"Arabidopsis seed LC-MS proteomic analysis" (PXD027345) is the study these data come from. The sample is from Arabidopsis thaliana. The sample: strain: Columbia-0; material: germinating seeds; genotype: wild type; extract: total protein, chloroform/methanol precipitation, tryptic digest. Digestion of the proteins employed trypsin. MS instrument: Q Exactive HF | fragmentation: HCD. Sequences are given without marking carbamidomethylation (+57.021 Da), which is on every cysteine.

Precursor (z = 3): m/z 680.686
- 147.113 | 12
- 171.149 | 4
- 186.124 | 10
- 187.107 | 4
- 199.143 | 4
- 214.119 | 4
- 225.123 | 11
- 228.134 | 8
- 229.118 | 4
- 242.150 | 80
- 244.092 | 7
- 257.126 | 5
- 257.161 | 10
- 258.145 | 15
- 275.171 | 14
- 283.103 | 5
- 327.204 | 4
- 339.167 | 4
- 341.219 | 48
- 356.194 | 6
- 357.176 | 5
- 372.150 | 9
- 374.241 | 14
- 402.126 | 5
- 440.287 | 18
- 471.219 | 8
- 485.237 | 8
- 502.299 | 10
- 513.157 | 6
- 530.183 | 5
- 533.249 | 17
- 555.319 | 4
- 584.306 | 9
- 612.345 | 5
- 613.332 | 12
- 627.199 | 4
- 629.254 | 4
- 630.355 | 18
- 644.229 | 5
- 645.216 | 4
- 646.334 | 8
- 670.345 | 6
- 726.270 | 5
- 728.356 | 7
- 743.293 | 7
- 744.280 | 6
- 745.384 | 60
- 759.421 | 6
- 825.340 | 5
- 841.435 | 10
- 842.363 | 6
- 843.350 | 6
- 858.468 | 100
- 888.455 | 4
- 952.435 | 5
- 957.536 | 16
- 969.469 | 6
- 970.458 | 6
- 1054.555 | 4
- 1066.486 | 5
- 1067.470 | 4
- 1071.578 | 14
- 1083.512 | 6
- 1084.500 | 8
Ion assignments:
858.468: y7
242.150: b2
745.384: y6
341.219: b3
630.355: y5
440.287: b4
957.536: y8
258.145: y2-NH3
374.241: y3
275.171: y2
1071.578: y9
613.332: y5-NH3
147.113: y1
225.123: b2-NH3
186.124: internal NV-CO
257.161: y2-H2O
502.299: y4
841.435: y7-NH3
372.150: internal DQQ
228.134: internal QV
471.219: internal DQQV
485.237: internal LDQQ
244.092: internal DQ
728.356: y6-NH3
969.469: b9
670.345: b6
1083.512: b10
356.194: internal QQV
402.126: internal N(deam)DNG
952.435: b9-NH3
357.176: internal LDQ
1066.486: b10-NH3
257.126: internal QQ
327.204: internal QVV
199.143: internal VV
214.119: internal NV
1054.555: y9-NH3
229.118: internal LD
171.149: internal VV-CO
555.319: b5
Rank 1: IQVVN(deam)DNGQNVLDQQVQK
Conf.: moderate
Runners-up: IQVVNDN(deam)GQNVLDQQVQK - very low
These differ only in where the modification sits.
Neutral mass: 2039.036 Da